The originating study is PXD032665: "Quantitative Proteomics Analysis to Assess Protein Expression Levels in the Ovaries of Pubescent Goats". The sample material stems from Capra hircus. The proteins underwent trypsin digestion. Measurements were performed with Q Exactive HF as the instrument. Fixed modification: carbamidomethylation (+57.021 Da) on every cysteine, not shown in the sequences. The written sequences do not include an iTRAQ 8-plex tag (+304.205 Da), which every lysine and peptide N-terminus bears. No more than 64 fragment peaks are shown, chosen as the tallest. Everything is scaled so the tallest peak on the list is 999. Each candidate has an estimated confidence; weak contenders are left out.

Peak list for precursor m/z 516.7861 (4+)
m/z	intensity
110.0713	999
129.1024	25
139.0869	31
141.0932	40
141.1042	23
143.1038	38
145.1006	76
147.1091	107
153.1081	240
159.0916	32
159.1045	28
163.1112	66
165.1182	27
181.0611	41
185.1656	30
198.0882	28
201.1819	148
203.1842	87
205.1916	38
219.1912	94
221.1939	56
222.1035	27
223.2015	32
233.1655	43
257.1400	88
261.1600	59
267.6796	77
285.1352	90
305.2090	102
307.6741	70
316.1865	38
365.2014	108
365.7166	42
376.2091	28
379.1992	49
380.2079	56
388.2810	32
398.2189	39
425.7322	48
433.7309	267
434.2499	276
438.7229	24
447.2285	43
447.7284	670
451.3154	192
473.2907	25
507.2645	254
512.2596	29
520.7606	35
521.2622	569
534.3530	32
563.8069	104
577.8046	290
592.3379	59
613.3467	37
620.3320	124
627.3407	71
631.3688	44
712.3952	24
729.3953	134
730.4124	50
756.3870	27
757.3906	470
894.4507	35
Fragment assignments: 451.3154 is y1 +K; 712.3952 is y3 +NM[Oxidation]; 434.2499 is b1 +E; 620.3320 is b2 +W; 757.3906 is b3 +H; 379.1992 is b3++; 894.4507 is b4 +H; 447.7284 is b4++; 521.2622 is b5++ +F; 577.8046 is b6++ +L; 627.3407 is b7++ +V; 534.3530 is y2-CH4SO; 438.7229 is b4-H2O++; 512.2596 is b5-H2O++; 592.3379 is a2; 729.3953 is a3; 233.1655 is internal FL-CO; 257.1400 is internal HF-CO; 261.1600 is internal FL; 285.1352 is internal HF; 398.2189 is internal HFL; 110.0713 is imm H; 159.0916 is imm W; 305.2090 is tag ion
Assignment: EWHHFLVVNM[Oxidation]K, probability 0.99
Mods: oxidation on M10 | Molecular formula: C82[13C]14H146N24[15N]2O22S | Calculated monoisotopic mass: 2063.1236 Da | Matched intensity: 63% | Backbone bonds with an ion: 9 of 10 | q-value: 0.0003